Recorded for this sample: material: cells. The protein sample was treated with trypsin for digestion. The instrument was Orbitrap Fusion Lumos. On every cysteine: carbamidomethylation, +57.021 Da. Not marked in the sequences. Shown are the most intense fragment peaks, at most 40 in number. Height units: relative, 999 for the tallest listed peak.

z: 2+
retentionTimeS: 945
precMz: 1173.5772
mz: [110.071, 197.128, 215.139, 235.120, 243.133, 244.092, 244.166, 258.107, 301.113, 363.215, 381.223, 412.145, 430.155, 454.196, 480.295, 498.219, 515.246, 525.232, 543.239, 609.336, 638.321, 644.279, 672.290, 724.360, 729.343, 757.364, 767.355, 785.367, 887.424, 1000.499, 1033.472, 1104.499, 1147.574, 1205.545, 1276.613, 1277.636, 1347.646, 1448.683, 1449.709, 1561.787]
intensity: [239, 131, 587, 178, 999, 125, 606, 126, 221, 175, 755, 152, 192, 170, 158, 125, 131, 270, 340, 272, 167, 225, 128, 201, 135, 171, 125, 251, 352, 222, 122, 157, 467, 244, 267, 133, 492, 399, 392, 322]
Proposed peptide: IEIGDGAELTAEFLYDEVHPK (confidence 99%)
Mods: none
Error: -1.2 ppm
Bonds covered: 13 of 20
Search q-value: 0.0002
Stretches of unproven order: I1-E2, I3-E8, P20-K21
Annotation: 110.07 = imm. H, 215.14 = a2, 235.12 = internal HP, 243.13 = b2, 244.09 = internal DGA, 244.17 = y2, 258.11 = internal GAE, 301.11 = internal GDGA, 363.22 = y3-H2O, 381.22 = y3, 480.30 = y4, 609.34 = y5, 638.32 = b7-H2O, 724.36 = y6, 767.36 = b8-H2O, 785.37 = b8, 887.42 = y7, 1000.50 = y8, 1147.57 = y9, 1276.61 = y10, 1347.65 = y11, 1448.68 = y12, 1561.79 = y13